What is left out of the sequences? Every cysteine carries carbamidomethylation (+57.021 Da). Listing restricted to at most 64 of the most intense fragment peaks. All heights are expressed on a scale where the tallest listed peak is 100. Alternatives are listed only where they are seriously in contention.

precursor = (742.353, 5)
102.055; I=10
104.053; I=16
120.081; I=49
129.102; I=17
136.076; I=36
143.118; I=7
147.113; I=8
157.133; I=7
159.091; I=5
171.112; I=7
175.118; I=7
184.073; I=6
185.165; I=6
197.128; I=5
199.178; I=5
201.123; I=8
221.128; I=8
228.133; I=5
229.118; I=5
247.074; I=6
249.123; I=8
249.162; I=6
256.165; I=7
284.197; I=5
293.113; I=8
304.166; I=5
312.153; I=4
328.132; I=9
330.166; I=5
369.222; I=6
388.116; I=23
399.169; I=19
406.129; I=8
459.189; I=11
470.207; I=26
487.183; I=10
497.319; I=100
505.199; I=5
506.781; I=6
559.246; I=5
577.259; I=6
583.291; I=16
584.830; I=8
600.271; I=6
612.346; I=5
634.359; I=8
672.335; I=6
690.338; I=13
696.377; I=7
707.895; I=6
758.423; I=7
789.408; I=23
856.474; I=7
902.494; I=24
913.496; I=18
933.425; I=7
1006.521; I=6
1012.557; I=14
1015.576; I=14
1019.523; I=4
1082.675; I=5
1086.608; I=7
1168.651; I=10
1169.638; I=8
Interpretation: EEM(ox)VLDDSAKFMEYEMDLTFVGVVGMLDPPRK
Confidence: 90%
Modifications: oxidation on M3
Calculated mass: 3706.7279 Da
Explained intensity: 62%
Cleavages seen: 12 of 31
Species: Mus musculus
Residues whose order the peaks leave open: E1-M3, L5-L18, G22-V23, M26-L27, P29-R31
Interpreted peaks: 102.055 is a1 | 104.053 is imm. M | 120.081 is imm. F | 129.102 is y1-H2O | 136.076 is imm. Y | 147.113 is y1 | 201.123 is int. LD-CO | 221.128 is int. TF-CO | 229.118 is int. LD | 247.074 is int. MD | 249.123 is int. TF | 249.162 is y4++ | 256.165 is int. VGV | 293.113 is int. EY | 304.166 is int. FVG | 312.153 is int. DLT-H2O | 330.166 is int. DLT | 388.116 is b3-H2O | 406.129 is b3 | 487.183 is b4-H2O | 497.319 is y4 | 505.199 is b4 | 506.781 is y9++ | 559.246 is b10-NH3++ | 584.830 is y11++ | 600.271 is b5-H2O | 612.346 is y5 | 634.359 is y12++ | 707.895 is y13++ | 758.423 is y14++ | 856.474 is y7 | 913.496 is y8 | 1012.557 is y9 | 1168.651 is y11

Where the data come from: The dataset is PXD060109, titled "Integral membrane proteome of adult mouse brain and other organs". The origin of the sample is Mus musculus. Experimental condition: genotype: wild type; material: skeletal muscle; extract: integral membrane fraction (carbonate-extracted); time: adult. Digestion protease: trypsin.